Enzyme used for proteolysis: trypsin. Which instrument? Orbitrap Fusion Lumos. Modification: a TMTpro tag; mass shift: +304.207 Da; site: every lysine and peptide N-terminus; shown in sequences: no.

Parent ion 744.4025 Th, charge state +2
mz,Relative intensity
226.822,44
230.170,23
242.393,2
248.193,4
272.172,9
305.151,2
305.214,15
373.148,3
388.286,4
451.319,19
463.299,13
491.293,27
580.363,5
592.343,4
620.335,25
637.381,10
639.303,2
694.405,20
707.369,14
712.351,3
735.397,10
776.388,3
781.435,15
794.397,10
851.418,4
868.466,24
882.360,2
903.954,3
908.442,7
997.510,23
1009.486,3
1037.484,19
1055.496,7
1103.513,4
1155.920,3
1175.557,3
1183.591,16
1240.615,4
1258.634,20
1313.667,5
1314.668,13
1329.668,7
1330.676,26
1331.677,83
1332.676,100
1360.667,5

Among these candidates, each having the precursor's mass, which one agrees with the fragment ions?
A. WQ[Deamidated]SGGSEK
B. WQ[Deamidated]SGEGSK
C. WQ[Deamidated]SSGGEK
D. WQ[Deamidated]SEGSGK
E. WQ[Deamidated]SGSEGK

It is C, WQ[Deamidated]SSGGEK. Tally of matched b and y ions: 10 for A, 8 for B, 14 for C, 8 for D and 10 for E.

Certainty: secure, 99%
Explained peaks: 451.319: y1 +K; 580.363: y2 +E; 637.381: y3 +G; 694.405: y4 +G; 781.435: y5 +S; 868.466: y6 +S; 997.510: y7 +Q[Deamidated]; 491.293: b1 +W; 620.335: b2 +Q[Deamidated]; 707.369: b3 +S; 794.397: b4 +S; 851.418: b5 +G; 908.442: b6 +G; 1037.484: b7 +E; 776.388: b4-H2O; 463.299: a1; 592.343: a2; 1009.486: a7; 735.397: precursor-H2O++; 305.214: intact tag